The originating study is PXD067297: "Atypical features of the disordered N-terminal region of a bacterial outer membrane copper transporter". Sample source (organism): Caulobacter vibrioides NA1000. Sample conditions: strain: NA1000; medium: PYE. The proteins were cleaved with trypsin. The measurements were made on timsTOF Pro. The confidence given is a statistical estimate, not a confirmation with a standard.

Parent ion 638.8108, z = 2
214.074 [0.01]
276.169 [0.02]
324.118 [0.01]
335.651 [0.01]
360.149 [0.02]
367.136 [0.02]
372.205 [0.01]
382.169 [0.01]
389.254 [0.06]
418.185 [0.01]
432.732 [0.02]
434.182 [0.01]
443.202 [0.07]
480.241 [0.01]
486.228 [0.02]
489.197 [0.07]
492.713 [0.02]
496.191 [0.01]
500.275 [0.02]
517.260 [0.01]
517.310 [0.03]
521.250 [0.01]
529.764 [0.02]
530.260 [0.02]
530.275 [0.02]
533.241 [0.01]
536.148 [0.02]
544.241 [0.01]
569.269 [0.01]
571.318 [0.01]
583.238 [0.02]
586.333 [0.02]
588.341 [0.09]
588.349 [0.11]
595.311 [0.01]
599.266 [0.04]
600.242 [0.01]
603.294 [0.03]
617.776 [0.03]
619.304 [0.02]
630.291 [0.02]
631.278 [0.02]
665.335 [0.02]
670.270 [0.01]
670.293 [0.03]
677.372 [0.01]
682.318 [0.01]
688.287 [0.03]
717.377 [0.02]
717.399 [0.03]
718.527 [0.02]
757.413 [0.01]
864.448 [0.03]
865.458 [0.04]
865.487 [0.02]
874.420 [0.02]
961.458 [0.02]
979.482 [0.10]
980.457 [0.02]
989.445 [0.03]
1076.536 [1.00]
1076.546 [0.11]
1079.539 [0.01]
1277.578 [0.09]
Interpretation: AEPDFEAQLTR
Match probability: 99%
Other candidates: none
Elemental formula: C55H85N15O20
Intensity explained: 58%
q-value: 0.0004
Source protein: Uncharacterized protein (CCNA_01722, A0A0H3C833)
Position in protein: 10-20
Specificity: one end was not made by the enzyme
Order not fixed by the main ion series: T10-R11
Ion assignments:
214.074 [0.01] <?>
276.169 [0.02] <y2>
324.118 [0.01] <?>
335.651 [0.01] <?>
360.149 [0.02] <?>
367.136 [0.02] <?>
372.205 [0.01] <?>
382.169 [0.01] <?>
389.254 [0.06] <y3>
418.185 [0.01] <?>
432.732 [0.02] <y7++>
434.182 [0.01] <?>
443.202 [0.07] <?>
480.241 [0.01] <?>
486.228 [0.02] <?>
489.197 [0.07] <int. EPDF>
492.713 [0.02] <?>
496.191 [0.01] <?>
500.275 [0.02] <y4-NH3>
517.260 [0.01] <?>
517.310 [0.03] <y4>
521.250 [0.01] <?>
529.764 [0.02] <y9-H2O++>
530.260 [0.02] <y9-NH3++>
530.275 [0.02] <?>
533.241 [0.01] <?>
536.148 [0.02] <?>
544.241 [0.01] <?>
569.269 [0.01] <?>
571.318 [0.01] <y5-NH3>
583.238 [0.02] <?>
586.333 [0.02] <?>
588.341 [0.09] <?>
588.349 [0.11] <y5>
595.311 [0.01] <?>
599.266 [0.04] <?>
600.242 [0.01] <?>
603.294 [0.03] <y10++>
617.776 [0.03] <?>
619.304 [0.02] <?>
630.291 [0.02] <p-NH3++>
631.278 [0.02] <?>
665.335 [0.02] <?>
670.270 [0.01] <?>
670.293 [0.03] <?>
677.372 [0.01] <?>
682.318 [0.01] <?>
688.287 [0.03] <?>
717.377 [0.02] <?>
717.399 [0.03] <y6>
718.527 [0.02] <?>
757.413 [0.01] <?>
864.448 [0.03] <y7>
865.458 [0.04] <?>
865.487 [0.02] <?>
874.420 [0.02] <?>
961.458 [0.02] <y8-H2O>
979.482 [0.10] <y8>
980.457 [0.02] <?>
989.445 [0.03] <?>
1076.536 [1.00] <y9>
1076.546 [0.11] <?>
1079.539 [0.01] <?>
1277.578 [0.09] <?>